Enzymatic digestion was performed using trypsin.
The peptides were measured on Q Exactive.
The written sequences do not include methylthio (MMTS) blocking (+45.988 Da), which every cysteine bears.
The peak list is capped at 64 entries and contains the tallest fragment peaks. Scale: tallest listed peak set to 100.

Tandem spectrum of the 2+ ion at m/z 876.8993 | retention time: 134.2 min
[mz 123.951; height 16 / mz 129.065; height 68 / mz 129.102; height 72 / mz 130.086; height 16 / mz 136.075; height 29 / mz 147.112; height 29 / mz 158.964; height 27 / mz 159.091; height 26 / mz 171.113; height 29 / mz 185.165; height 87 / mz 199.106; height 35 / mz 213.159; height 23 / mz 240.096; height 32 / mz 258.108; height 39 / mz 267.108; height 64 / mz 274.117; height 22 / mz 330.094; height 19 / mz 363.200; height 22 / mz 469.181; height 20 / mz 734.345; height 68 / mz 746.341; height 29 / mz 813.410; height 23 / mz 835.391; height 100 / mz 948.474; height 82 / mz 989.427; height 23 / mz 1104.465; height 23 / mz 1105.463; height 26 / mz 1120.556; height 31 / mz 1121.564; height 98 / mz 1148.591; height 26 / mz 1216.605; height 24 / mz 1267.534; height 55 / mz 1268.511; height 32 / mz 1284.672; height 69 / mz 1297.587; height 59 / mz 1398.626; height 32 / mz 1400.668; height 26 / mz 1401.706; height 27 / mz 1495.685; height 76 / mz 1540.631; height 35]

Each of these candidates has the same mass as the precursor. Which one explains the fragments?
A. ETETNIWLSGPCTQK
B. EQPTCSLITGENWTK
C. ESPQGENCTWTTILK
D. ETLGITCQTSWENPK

EQPTCSLITGENWTK, listed as B. Matched ions (b and y): 1 for A, 9 for B, 1 for C and 1 for D.

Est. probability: 99%
Fragment ions: 147.112 -> y1 | 734.345 -> y6 | 835.391 -> y7 | 948.474 -> y8 | 1148.591 -> y10 | 1297.587 -> y11 | 1398.626 -> y12 | 1495.685 -> y13 | 258.108 -> b2 | 129.102 -> y1-H2O | 130.086 -> y1-NH3 | 240.096 -> b2-H2O | 159.091 -> W immonium